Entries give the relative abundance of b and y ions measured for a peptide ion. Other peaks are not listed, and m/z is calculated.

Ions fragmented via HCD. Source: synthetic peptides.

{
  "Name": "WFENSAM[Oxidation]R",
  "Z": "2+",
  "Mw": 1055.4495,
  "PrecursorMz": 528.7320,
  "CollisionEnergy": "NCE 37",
  "peaks": [[175.119, 61, "y1"], [322.154, 24, "y2"], [334.155, 16, "b2"], [393.191, 13, "y3"], [463.198, 8, "b3"], [480.223, 29, "y4"], [577.241, 11, "b4"], [594.266, 50, "y5"], [723.309, 100, "y6"], [870.377, 55, "y7"]]
}

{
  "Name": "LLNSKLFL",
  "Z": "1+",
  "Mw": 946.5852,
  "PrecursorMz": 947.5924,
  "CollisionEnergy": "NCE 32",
  "peaks": [[279.170, 5, "y2"], [341.218, 81, "b3"], [428.250, 37, "b4"], [520.349, 25, "y4"], [556.345, 23, "b5"], [607.381, 19, "y5"], [669.429, 100, "b6"], [816.498, 36, "b7"]]
}

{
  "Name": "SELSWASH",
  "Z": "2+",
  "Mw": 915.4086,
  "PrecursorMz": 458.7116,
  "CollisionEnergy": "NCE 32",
  "peaks": [[156.077, 67, "y1"], [217.082, 100, "b2"], [243.109, 65, "y2"], [314.146, 38, "y3"], [330.166, 5, "b3"], [417.198, 2, "b4"], [500.225, 32, "y4"], [587.257, 59, "y5"]]
}

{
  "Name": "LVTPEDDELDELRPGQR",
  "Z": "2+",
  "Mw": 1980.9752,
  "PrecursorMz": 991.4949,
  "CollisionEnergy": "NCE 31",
  "peaks": [[175.119, 23, "y1"], [213.160, 30, "b2"], [303.178, 3, "y2"], [314.207, 10, "b3"], [457.252, 58, "y4"], [542.299, 10, "y9(2+)"], [606.820, 76, "y10(2+)"], [613.353, 4, "y5"], [655.330, 8, "b6"], [664.334, 100, "y11(2+)"], [721.847, 27, "y12(2+)"], [726.437, 25, "y6"], [770.357, 6, "b7"], [834.895, 70, "y14(2+)"], [855.480, 52, "y7"], [885.419, 37, "y15(2+)"], [899.399, 5, "b8"], [934.953, 6, "y16(2+)"], [1083.591, 5, "y9"], [1127.510, 13, "b10"], [1212.633, 8, "y10"], [1256.553, 3, "b11"], [1327.660, 3, "y11"], [1525.738, 18, "b13"], [1668.782, 7, "y14"], [1807.871, 8, "b16"]]
}

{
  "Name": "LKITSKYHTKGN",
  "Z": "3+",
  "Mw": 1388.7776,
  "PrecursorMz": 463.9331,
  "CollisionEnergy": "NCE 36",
  "peaks": [[133.061, 28, "y1"], [190.082, 16, "y2"], [242.186, 43, "b2"], [278.646, 17, "y5(2+)"], [318.177, 66, "y3"], [355.270, 15, "b3"], [360.177, 13, "y6(2+)"], [419.225, 91, "y4"], [424.225, 28, "y7(2+)"], [467.741, 26, "y8(2+)"], [518.265, 100, "y9(2+)"], [556.284, 91, "y5"], [574.807, 49, "y10(2+)"], [719.347, 70, "y6"], [847.442, 25, "y7"], [934.474, 59, "y8"], [1035.522, 71, "y9"]]
}

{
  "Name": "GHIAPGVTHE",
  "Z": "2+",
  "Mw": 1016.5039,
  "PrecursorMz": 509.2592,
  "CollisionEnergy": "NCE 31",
  "peaks": [[148.060, 29, "y1"], [195.088, 100, "b2"], [285.119, 24, "y2"], [308.172, 52, "b3"], [379.209, 27, "b4"], [386.167, 14, "y3"], [435.733, 5, "b9(2+)"], [480.749, 4, "y9(2+)"], [542.257, 5, "y5"], [632.352, 7, "b7"], [639.310, 65, "y6"], [710.347, 44, "y7"], [733.399, 8, "b8"], [823.431, 25, "y8"]]
}